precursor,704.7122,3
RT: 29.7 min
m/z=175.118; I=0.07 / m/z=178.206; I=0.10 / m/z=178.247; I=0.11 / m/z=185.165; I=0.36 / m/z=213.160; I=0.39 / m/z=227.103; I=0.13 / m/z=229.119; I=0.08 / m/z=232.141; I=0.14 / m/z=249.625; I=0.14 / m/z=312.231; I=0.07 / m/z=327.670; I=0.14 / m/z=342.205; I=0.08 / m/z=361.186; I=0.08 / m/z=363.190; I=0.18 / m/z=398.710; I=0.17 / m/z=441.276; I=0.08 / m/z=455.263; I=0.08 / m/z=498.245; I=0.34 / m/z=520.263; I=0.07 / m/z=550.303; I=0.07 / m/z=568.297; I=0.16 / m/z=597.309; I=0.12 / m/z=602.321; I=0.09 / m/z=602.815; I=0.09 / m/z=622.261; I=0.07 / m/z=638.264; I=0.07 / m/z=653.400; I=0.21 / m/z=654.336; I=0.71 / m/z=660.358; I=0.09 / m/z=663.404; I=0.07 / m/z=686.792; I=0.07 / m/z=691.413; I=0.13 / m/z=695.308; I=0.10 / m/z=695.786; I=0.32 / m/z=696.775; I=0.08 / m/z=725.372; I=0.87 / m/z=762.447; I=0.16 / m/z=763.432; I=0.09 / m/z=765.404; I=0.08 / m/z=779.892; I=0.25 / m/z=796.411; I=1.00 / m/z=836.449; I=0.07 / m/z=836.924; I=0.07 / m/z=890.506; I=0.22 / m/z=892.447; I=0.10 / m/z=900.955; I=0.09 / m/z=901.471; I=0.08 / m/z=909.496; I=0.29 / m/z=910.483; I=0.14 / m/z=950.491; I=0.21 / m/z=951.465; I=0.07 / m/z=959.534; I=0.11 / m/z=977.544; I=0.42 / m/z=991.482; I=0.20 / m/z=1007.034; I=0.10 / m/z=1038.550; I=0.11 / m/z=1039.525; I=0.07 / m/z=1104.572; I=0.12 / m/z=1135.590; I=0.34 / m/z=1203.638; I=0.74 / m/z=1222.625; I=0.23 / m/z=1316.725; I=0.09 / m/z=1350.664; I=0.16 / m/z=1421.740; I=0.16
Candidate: VLVELHAQSPEIAAGVHEGR 99%
Calculated mass: 2111.1124 Da
Mass error: +1.1 ppm
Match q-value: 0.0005
Fragment matches:
m/z=175.118; I=0.07; label=y1 / m/z=178.206; I=0.10; label=? / m/z=178.247; I=0.11; label=? / m/z=185.165; I=0.36; label=a2 / m/z=213.160; I=0.39; label=b2 / m/z=227.103; I=0.13; label=internal PE / m/z=229.119; I=0.08; label=internal VE / m/z=232.141; I=0.14; label=y2 / m/z=249.625; I=0.14; label=y4^2 / m/z=312.231; I=0.07; label=b3 / m/z=327.670; I=0.14; label=y6^2 / m/z=342.205; I=0.08; label=internal LVE / m/z=361.186; I=0.08; label=y3 / m/z=363.190; I=0.18; label=y7^2 / m/z=398.710; I=0.17; label=y8^2 / m/z=441.276; I=0.08; label=b4 / m/z=455.263; I=0.08; label=? / m/z=498.245; I=0.34; label=y4 / m/z=520.263; I=0.07; label=? / m/z=550.303; I=0.07; label=? / m/z=568.297; I=0.16; label=y11^2 / m/z=597.309; I=0.12; label=y5 / m/z=602.321; I=0.09; label=b11^2 / m/z=602.815; I=0.09; label=y12-18^2 / m/z=622.261; I=0.07; label=? / m/z=638.264; I=0.07; label=? / m/z=653.400; I=0.21; label=? / m/z=654.336; I=0.71; label=y6 / m/z=660.358; I=0.09; label=? / m/z=663.404; I=0.07; label=? / m/z=686.792; I=0.07; label=? / m/z=691.413; I=0.13; label=b6 / m/z=695.308; I=0.10; label=? / m/z=695.786; I=0.32; label=? / m/z=696.775; I=0.08; label=? / m/z=725.372; I=0.87; label=y7 / m/z=762.447; I=0.16; label=b7 / m/z=763.432; I=0.09; label=? / m/z=765.404; I=0.08; label=? / m/z=779.892; I=0.25; label=y15^2 / m/z=796.411; I=1.00; label=y8 / m/z=836.449; I=0.07; label=? / m/z=836.924; I=0.07; label=? / m/z=890.506; I=0.22; label=b8 / m/z=892.447; I=0.10; label=? / m/z=900.955; I=0.09; label=y17^2 / m/z=901.471; I=0.08; label=? / m/z=909.496; I=0.29; label=y9 / m/z=910.483; I=0.14; label=? / m/z=950.491; I=0.21; label=y18^2 / m/z=951.465; I=0.07; label=? / m/z=959.534; I=0.11; label=b9-18 / m/z=977.544; I=0.42; label=b9 / m/z=991.482; I=0.20; label=? / m/z=1007.034; I=0.10; label=y19^2 / m/z=1038.550; I=0.11; label=y10 / m/z=1039.525; I=0.07; label=? / m/z=1104.572; I=0.12; label=? / m/z=1135.590; I=0.34; label=y11 / m/z=1203.638; I=0.74; label=b11 / m/z=1222.625; I=0.23; label=y12 / m/z=1316.725; I=0.09; label=b12 / m/z=1350.664; I=0.16; label=y13 / m/z=1421.740; I=0.16; label=y14

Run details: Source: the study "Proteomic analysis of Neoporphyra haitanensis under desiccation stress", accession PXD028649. Species sampled: Pyropia haitanensis. Sample conditions: material: thalli; treatment: desiccation to 5% relative water content. Proteolysis: trypsin. Note that the data were acquired on Orbitrap Fusion Lumos with HCD fragmentation.